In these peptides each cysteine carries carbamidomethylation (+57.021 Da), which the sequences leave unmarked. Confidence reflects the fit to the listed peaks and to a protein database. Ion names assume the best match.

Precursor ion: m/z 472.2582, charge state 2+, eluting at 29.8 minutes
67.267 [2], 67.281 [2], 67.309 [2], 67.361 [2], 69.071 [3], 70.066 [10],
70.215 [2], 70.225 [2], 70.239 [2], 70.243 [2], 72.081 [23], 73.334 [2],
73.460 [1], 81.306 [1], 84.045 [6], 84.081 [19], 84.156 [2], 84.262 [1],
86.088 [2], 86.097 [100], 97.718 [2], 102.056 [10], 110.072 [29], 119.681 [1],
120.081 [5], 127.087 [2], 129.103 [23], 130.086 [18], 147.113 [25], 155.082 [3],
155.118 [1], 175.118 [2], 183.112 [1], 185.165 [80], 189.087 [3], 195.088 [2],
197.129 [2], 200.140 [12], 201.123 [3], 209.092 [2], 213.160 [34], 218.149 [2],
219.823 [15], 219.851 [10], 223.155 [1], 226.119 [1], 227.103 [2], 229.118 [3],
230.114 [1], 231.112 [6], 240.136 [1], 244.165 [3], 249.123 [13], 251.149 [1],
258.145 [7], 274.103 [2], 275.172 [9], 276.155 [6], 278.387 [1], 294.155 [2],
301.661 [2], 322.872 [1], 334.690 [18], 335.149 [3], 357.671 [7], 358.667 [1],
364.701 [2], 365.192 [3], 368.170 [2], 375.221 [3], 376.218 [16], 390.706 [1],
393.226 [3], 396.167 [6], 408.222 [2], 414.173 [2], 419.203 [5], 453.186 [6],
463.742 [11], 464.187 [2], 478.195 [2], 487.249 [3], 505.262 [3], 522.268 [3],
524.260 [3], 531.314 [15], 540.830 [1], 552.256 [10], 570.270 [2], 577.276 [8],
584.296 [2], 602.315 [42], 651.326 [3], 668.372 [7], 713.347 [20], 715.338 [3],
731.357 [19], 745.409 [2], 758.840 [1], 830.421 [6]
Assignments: 147.113 [y1], 218.149 [y2], 275.172 [y3], 376.218 [y4], 505.262 [y5], 602.315 [y6], 301.661 [y6(2+)], 731.357 [y7], 830.421 [y8], 213.160 [b2], 129.103 [y1-H2O], 130.086 [y1-NH3], 200.140 [y2-H2O], 201.123 [y2-NH3], 258.145 [y3-NH3], 487.249 [y5-H2O], 713.347 [y7-H2O], 357.671 [y7-NH3(2+)], 185.165 [a2], 463.742 [precursor-NH3(2+)], 209.092 [int EP-H2O], 227.103 [int EP], 229.118 [int VE], 230.114 [int TGA], 70.066 [imm P], 72.081 [imm V], 84.045 [imm E-H2O], 84.081 [imm K-NH3], 86.097 [imm L/I], 102.056 [imm E]
Candidate: IVEPETGAK, secure
Chemical formula: C41H70N10O15
Theoretical neutral mass: 942.5022 Da
Error: -0.4 ppm
Bonds covered: 8 of 8
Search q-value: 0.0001
Observed mass: 942.502 Da

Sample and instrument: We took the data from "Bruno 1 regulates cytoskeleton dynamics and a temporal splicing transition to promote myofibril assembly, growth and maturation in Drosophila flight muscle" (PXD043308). Taxon: Drosophila melanogaster. The sample: material: flight muscle. The proteins underwent trypsin digestion. Instrument: Q Exactive HF; fragmentation: HCD.